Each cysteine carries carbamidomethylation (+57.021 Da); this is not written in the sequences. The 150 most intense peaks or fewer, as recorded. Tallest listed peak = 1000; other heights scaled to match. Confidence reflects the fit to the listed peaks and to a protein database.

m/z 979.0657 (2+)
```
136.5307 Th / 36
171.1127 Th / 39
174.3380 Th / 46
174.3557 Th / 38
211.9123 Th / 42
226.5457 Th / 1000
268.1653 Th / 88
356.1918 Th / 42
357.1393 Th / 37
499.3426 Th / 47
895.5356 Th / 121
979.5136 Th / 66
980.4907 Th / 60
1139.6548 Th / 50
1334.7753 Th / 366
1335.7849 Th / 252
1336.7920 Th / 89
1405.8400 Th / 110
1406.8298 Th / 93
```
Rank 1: VAANPVAPVGSVPLLTPAQR
Estimated probability: 0.90
Modified residues: none; Monoisotopic mass: 1956.1156 Da; Intensity explained: 38%; Backbone bonds with an ion: 4 of 19; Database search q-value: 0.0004; Protein match: L-aminoadipate-semialdehyde dehydrogenase (FOMPIDRAFT_1166520, S8FG71); Residues: 238-257
Ion assignments:
mz,ion
895.5356,y8
1334.7753,y13
171.1127,b2
356.1918,b4
268.1653,int. PVA
1335.7849,y13 iso1
1336.7920,y13 iso2

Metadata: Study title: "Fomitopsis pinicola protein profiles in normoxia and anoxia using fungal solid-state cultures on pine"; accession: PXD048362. Sample source (organism): Fomitopsis pinicola. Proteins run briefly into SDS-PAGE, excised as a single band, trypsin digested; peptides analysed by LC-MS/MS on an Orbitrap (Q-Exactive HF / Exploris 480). The protein sample was treated with trypsin for digestion. Measurements were performed with Orbitrap Exploris 480 as the instrument.